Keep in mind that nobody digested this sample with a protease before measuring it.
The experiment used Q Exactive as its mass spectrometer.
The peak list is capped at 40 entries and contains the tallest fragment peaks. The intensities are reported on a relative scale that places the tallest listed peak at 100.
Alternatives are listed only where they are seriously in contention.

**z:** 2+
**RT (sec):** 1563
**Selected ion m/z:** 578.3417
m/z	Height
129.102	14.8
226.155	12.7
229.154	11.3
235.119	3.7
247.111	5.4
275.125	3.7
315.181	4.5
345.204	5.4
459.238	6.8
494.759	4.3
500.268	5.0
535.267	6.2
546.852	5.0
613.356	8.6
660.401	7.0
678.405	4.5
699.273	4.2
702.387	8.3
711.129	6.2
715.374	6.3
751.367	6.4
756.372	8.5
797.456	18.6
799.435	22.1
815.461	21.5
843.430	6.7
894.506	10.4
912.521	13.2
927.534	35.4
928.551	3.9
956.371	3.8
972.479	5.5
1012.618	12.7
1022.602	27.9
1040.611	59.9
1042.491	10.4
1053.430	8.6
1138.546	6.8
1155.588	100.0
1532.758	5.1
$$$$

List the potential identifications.
KPHHIWKIP (confidence 0.99)

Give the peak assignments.
mz,ion
229.154,y2
226.155,b2
500.268,b4
613.356,b5
799.435,b6
927.534,b7
1040.611,b8
345.204,b3-H2O
1022.602,b8-H2O
1012.618,a8